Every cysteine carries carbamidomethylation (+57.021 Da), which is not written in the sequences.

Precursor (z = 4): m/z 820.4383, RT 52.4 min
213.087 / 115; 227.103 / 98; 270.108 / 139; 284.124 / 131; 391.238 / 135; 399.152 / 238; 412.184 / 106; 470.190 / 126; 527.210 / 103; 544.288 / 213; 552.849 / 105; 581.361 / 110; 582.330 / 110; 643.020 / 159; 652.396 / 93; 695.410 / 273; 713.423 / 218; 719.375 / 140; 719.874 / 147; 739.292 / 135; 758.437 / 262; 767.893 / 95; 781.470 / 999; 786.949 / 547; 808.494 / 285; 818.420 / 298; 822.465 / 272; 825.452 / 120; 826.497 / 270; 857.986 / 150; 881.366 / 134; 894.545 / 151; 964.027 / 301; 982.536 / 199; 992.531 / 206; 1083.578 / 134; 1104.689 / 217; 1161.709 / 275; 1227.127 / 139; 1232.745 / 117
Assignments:
* 781.47 = y7
* 391.24 = y7(2+)
* 894.55 = y8 +L
* 1104.69 = y10 +PL
* 552.85 = y10(2+)
* 1161.71 = y11 +G
* 581.36 = y11(2+)
* 1232.75 = y12 +A
* 652.40 = y13(2+) +A
* 758.44 = y15(2+) +PD
* 786.95 = y16(2+) +G
* 822.47 = y17(2+) +A
* 857.99 = y18(2+) +A
* 964.03 = y20(2+) +PD
* 643.02 = y20(3+)
* 992.53 = y21(2+) +G
* 1227.13 = y26(2+)
* 818.42 = y26(3+)
* 713.42 = b8
* 826.50 = b9 +I
* 582.33 = b7-18
* 695.41 = b8-18
* 808.49 = b9-18
* 213.09 = internal PD
* 227.10 = internal PE
* 270.11 = internal GPD
* 284.12 = internal PEG
* 399.15 = internal PEGD
* 412.18 = internal PDAAG
* 470.19 = internal PEGDA
* 527.21 = internal PEGDAG
First choice: LTAGLGSLIPEGDAGPDAAGPDAAGPLLPGRPQVK (90%)
PTMs: none
Molecular formula: C144H236N40O47
Precursor mass error: -2.0 ppm
Bond coverage: 14 of 34
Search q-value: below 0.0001
Protein: Carboxypeptidase D (CPD, O75976)
Residues: 99-133
Order not shown by the fragments: L1-L8, P10-A14, P16-D17, P21-D22, P26-L27, P29-K35

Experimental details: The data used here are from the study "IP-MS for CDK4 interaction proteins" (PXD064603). Source organism: Homo sapiens. Protease for the digest: trypsin. Fragmentation by HCD; spectra measured on Orbitrap Fusion Lumos.